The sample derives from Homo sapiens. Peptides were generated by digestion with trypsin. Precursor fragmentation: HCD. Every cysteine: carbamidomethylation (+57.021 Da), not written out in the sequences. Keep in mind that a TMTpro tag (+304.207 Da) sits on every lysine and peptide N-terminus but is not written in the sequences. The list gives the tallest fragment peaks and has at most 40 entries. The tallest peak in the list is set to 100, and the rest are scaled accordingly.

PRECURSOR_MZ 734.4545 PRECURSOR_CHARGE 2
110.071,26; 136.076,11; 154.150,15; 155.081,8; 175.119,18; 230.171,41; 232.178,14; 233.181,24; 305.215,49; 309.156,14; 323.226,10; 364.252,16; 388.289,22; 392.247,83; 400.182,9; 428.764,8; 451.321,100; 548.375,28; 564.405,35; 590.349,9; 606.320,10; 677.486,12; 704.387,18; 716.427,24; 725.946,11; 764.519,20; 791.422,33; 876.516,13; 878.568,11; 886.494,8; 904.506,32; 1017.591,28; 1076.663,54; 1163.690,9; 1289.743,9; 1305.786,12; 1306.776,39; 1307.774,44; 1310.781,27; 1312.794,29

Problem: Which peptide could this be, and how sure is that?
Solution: SPTNSLLK
Match probability: 0.99

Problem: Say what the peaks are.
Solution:
mz,ion
305.215,tag ion
364.252,a1
392.247,b1
400.182,internal PTNS
451.321,y1
564.405,y2
590.349,b3
677.486,y3
704.387,b4
725.946,p-NH3(2+)
764.519,y4
791.422,b5
876.516,a6
878.568,y5
886.494,b6-H2O
904.506,b6
1017.591,b7
1076.663,y7